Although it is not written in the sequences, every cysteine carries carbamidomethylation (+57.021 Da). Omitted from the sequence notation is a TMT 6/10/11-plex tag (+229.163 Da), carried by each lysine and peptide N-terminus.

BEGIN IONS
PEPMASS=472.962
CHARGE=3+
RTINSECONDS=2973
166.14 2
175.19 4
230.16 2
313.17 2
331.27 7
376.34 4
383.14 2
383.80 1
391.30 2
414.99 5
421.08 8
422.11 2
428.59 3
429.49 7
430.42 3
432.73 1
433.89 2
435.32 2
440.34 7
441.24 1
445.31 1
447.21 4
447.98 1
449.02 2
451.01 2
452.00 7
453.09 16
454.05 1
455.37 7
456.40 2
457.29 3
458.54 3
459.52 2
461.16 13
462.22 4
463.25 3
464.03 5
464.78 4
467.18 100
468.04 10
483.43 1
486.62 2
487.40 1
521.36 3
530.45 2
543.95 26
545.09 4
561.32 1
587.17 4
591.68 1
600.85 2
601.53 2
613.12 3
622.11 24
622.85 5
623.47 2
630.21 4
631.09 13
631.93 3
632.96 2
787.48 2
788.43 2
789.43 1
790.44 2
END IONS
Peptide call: TVDSPKRR [60%]
Marked peaks:
  175.19 y1+
  467.18 precursor-H2O+++
  543.95 y7++ or b6++
  622.11 b7++

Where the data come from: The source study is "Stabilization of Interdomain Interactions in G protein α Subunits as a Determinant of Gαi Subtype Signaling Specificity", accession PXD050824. The specimen is from Homo sapiens. The protein sample was treated with trypsin for digestion. MS instrument: Orbitrap Fusion | fragmentation: CID. Fragment tolerance: 0.5 m/z.